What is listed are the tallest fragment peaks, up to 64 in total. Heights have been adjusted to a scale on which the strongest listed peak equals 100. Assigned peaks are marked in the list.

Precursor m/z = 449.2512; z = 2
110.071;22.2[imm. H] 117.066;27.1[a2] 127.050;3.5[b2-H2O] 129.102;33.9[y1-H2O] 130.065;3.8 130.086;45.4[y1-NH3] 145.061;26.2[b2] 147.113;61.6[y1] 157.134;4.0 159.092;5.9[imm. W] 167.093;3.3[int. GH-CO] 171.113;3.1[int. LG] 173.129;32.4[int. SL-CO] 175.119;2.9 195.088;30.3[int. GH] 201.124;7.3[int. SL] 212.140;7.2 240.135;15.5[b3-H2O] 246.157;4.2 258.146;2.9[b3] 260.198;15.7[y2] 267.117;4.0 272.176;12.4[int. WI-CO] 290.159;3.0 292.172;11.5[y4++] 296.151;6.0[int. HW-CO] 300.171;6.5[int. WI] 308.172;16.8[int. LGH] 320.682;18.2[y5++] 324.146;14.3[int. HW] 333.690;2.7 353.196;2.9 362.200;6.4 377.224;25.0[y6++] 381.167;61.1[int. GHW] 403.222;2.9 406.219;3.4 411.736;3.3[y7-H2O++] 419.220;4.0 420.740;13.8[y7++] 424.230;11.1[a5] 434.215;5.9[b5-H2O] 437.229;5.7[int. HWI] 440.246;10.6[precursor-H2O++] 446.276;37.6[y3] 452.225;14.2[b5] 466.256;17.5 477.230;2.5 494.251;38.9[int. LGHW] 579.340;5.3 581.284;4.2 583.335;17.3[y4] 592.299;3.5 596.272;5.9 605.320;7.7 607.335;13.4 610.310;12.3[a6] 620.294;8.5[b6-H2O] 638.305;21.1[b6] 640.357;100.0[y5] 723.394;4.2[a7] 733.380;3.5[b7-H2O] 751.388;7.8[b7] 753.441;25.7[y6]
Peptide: GSLGHWIK
Probability: 99%
Could also be: -
Mods: none | Explained intensity: 88% | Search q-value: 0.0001 | Protein match: Nickel-dependent hydrogenase large subunit (GQ588_03000, A0A857DEJ3) | Location: 433-440 | Species: Dehalobacter restrictus | Precursor neutral mass: 896.488 Da | Stretches of unproven order: none

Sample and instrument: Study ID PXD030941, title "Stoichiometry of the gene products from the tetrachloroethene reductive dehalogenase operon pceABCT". The sample is from Dehalobacter restrictus. enzyme=trypsin. Run on Orbitrap Exploris 480, fragmented with HCD.